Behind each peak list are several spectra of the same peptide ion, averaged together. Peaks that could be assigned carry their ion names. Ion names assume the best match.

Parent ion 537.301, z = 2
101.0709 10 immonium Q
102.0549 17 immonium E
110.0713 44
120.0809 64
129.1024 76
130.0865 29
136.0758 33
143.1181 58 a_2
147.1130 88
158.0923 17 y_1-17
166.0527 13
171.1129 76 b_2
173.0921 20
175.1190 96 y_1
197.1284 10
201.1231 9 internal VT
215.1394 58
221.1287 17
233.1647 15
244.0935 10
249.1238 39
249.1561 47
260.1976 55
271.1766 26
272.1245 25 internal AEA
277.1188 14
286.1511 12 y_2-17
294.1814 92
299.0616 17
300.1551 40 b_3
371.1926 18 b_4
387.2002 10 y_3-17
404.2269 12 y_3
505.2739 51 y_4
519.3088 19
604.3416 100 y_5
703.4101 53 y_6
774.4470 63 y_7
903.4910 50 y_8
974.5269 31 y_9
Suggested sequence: VAEAVVTTQR, probability 99%
Explained intensity: 49%
Bond coverage: 8 of 9
From protein: Sulfite reductase [NADPH] hemoprotein beta-component (cysI, P17846)
Position in protein: 285-294
Protein's organism: Escherichia coli
Order not shown by the fragments: T8-Q9

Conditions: Taxon: Escherichia coli. Note that fragmentation was by HCD.